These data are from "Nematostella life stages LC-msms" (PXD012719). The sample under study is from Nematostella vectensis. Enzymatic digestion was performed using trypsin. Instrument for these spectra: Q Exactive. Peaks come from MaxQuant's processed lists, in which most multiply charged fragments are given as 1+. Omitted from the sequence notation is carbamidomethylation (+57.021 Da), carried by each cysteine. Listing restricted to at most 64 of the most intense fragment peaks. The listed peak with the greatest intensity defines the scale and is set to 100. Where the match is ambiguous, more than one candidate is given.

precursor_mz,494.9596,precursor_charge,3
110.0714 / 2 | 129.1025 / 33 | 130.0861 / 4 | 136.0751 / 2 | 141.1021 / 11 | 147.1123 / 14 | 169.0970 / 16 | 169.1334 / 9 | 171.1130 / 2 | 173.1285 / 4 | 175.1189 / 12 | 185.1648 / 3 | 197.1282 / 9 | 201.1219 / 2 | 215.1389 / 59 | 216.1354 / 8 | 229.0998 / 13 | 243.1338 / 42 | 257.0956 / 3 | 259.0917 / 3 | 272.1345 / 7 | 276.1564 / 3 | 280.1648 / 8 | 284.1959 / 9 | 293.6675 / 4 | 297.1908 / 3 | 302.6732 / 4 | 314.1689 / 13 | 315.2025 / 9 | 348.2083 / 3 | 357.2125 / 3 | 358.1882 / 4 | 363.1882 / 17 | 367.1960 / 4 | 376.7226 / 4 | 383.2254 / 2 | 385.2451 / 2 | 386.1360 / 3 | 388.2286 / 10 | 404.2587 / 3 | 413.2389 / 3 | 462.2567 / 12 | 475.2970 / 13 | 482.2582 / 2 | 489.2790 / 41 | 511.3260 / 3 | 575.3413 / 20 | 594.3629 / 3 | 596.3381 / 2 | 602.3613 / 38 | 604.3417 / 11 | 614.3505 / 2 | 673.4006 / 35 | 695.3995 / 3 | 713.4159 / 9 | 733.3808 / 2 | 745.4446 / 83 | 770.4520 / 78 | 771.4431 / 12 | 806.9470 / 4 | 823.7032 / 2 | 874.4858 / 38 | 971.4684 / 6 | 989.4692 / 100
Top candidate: SKVPVTTPALTVNR (99%)
Mods: none; Monoisotopic mass: 1481.8566 Da; Precursor error: +0.3 ppm; Bond coverage: 9 of 13; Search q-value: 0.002; Protein match: Uncharacterized protein (NEMVEDRAFT_v1g188937, A7SEN0); Protein's organism: Nematostella vectensis
Peak assignments: 175.1189 y1, 216.1354 b2, 272.1345 y2-NH3, 297.1908 b3-H2O, 315.2025 b3, 348.2083 b7-H2O 2+, 357.2125 b7 2+, 376.7226 y7-H2O 2+, 385.2451 internal ALTV, 388.2286 y3, 489.2790 y4, 511.3260 b5, 594.3629 b6-H2O, 596.3381 internal PALTVN, 602.3613 y5, 673.4006 y6, 695.3995 b7-H2O, 713.4159 b7, 770.4520 y7